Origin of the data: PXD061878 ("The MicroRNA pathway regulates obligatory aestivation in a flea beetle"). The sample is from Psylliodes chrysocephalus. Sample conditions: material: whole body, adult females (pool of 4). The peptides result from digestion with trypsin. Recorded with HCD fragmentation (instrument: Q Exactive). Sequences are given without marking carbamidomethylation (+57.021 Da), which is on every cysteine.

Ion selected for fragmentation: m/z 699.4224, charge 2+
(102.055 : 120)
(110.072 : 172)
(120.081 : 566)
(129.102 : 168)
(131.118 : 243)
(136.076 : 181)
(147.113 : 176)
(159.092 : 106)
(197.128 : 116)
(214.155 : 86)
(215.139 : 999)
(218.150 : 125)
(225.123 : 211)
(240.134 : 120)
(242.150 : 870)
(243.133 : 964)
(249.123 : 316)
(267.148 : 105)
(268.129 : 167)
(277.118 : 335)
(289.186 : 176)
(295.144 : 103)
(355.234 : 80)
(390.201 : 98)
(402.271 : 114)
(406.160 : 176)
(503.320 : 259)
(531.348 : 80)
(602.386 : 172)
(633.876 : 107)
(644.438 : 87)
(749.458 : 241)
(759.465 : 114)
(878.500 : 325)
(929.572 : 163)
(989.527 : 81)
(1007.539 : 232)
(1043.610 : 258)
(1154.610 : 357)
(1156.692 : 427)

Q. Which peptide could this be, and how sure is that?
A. IQINGLDLSLALK
Reliability: confident

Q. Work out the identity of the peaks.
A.
129.102  y1-H2O
147.113  y1
214.155  a2
225.123  b2-NH3
242.150  b2
355.234  b3
531.348  y5
633.876  y12-H2O²⁺
644.438  y6
759.465  y7
929.572  y9
1043.610  y10
1156.692  y11